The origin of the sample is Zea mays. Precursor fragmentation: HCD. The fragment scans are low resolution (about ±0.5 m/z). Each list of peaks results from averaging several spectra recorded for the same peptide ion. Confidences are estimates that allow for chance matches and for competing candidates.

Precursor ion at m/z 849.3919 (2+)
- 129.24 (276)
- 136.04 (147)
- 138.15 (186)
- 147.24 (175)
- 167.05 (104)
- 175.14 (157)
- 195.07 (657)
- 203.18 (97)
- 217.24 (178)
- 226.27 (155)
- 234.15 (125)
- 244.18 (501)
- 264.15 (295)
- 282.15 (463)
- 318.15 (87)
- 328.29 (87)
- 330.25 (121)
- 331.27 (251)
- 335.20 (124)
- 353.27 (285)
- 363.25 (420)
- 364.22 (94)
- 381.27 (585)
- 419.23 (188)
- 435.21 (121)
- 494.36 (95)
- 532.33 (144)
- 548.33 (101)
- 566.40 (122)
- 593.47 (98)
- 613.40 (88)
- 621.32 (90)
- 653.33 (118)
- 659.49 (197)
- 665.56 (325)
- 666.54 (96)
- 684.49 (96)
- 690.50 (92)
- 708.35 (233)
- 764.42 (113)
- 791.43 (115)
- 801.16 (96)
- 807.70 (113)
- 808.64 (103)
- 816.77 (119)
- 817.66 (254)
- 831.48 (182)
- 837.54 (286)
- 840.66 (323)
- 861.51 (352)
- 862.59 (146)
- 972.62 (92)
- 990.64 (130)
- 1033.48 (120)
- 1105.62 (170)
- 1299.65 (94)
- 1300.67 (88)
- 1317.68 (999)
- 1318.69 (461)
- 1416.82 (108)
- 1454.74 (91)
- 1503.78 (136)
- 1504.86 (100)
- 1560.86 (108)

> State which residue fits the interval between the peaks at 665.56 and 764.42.
Delta = 98.86; match: valine (V) (residue mass 99.07).

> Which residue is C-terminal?
Lysine, written K.

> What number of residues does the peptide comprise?
16 residues long.

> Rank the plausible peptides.
HGSVPDDEPVGNYSPK - confident, 99%

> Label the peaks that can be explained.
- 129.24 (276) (y1-H2O)
- 136.04 (147) (imm. Y)
- 138.15 (186) (?)
- 147.24 (175) (y1)
- 167.05 (104) (a2)
- 175.14 (157) (?)
- 195.07 (657) (b2)
- 203.18 (97) (?)
- 217.24 (178) (?)
- 226.27 (155) (y2-H2O)
- 234.15 (125) (?)
- 244.18 (501) (y2)
- 264.15 (295) (b3-H2O)
- 282.15 (463) (b3)
- 318.15 (87) (?)
- 328.29 (87) (?)
- 330.25 (121) (?)
- 331.27 (251) (y3)
- 335.20 (124) (?)
- 353.27 (285) (a4)
- 363.25 (420) (b4-H2O)
- 364.22 (94) (b4-H2O iso1)
- 381.27 (585) (b4)
- 419.23 (188) (b8(2+))
- 435.21 (121) (?)
- 494.36 (95) (y4)
- 532.33 (144) (?)
- 548.33 (101) (?)
- 566.40 (122) (?)
- 593.47 (98) (b6)
- 613.40 (88) (?)
- 621.32 (90) (?)
- 653.33 (118) (?)
- 659.49 (197) (y12(2+))
- 665.56 (325) (y6)
- 666.54 (96) (y6 iso1)
- 684.49 (96) (b13(2+))
- 690.50 (92) (?)
- 708.35 (233) (b7)
- 764.42 (113) (y7)
- 791.43 (115) (?)
- 801.16 (96) (?)
- 807.70 (113) (?)
- 808.64 (103) (?)
- 816.77 (119) (?)
- 817.66 (254) (?)
- 831.48 (182) (?)
- 837.54 (286) (b8)
- 840.66 (323) (p-H2O(2+))
- 861.51 (352) (y8)
- 862.59 (146) (y8 iso1)
- 972.62 (92) (?)
- 990.64 (130) (y9)
- 1033.48 (120) (b10)
- 1105.62 (170) (y10)
- 1299.65 (94) (y12-H2O)
- 1300.67 (88) (?)
- 1317.68 (999) (y12)
- 1318.69 (461) (y12 iso1)
- 1416.82 (108) (y13)
- 1454.74 (91) (b14)
- 1503.78 (136) (y14)
- 1504.86 (100) (y14 iso1)
- 1560.86 (108) (y15)

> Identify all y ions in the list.
y1, y2, y3, y4, y6, y7, y8, y9, y10, y12, y13, y14 and y15.

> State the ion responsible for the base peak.
Ion y12 is the peak at m/z 1317.68: the last 12 residues (PDDEPVGNYSPK), charge 1+.